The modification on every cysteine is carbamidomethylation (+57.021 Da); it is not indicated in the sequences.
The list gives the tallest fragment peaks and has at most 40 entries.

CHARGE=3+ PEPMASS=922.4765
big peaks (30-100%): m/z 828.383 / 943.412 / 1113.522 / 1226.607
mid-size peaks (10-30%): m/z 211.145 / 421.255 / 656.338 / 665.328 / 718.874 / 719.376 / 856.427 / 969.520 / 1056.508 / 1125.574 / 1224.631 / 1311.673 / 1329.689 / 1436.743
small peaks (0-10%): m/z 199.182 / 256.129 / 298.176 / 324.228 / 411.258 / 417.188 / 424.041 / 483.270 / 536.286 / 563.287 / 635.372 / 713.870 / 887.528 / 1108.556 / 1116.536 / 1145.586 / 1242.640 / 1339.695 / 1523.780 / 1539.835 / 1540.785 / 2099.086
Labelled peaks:
  1113.522 y9
  943.412 y7
  1226.607 y10
  828.383 y6
  1056.508 y8
  1329.689 b12
  1311.673 b12-H2O
  1436.743 y12
  211.145 PL internal
  1125.574 b10-H2O
  969.520 b8
  665.328 y5
  1224.631 b11-H2O
  656.338 b12-H2O 2+
  719.376 y12 2+ 13C
  718.874 y12 2+
  421.255 y3
  856.427 b7
  298.176 SPL internal
  483.270 b4
  1242.640 b11
  1523.780 y13
  1339.695 y11
  713.870 b13 2+
  536.286 y4
  1539.835 b14
  324.228 PLI internal
  563.287 b10-H2O 2+
  411.258 SPLI internal
Likeliest peptide: VVFHPEFLSSVSPLIGLDYEDFVR, probability 0.99
Modified residues: none
Theoretical neutral mass: 2764.4112 Da
Precursor error: -1.3 ppm
Bond coverage: 14 of 23
Protein: Glycogen [starch] synthase (gsy-1, Q9U2D9)
Residues: 496-519
Protein's organism: Caenorhabditis elegans
Residues the ladder does not order: V1-H4, P5-F7, S9-V11, F22-R24

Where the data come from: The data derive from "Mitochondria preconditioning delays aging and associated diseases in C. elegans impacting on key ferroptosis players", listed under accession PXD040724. organism=Caenorhabditis elegans. Sample details: material: whole worms; extract: tryptic digest of worm lysate. The proteins were cleaved with trypsin. MS/MS acquired on Q Exactive.